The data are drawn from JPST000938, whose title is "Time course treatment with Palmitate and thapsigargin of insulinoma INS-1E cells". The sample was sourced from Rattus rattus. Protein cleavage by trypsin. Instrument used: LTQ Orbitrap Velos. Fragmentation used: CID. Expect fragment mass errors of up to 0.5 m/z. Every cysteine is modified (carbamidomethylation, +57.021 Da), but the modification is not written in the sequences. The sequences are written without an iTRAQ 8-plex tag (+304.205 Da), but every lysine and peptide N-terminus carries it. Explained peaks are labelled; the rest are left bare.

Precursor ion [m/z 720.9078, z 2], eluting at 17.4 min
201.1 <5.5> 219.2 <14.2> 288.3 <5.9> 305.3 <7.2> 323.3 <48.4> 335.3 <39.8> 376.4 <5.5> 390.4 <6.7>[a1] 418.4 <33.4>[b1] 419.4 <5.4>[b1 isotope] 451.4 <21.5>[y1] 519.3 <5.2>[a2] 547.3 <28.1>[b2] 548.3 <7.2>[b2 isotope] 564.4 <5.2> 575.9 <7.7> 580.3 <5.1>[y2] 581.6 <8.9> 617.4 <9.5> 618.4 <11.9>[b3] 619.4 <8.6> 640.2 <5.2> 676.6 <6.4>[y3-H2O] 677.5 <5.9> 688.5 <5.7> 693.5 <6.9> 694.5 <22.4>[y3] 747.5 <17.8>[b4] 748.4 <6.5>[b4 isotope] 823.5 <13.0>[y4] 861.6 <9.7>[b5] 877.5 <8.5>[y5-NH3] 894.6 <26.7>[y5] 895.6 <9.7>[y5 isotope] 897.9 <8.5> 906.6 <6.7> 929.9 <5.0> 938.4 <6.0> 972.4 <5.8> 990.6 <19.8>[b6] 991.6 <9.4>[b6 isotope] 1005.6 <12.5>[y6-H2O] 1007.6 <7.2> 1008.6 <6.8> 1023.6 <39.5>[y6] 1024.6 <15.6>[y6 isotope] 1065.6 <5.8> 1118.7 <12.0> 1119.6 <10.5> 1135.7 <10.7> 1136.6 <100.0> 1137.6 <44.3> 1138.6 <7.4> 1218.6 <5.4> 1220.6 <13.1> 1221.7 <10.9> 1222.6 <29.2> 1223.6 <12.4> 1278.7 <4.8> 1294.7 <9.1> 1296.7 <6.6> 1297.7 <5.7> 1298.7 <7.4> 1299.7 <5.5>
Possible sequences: {"IEAENEK": "fair, 65%", "LEAENEK": "speculative, 30%"}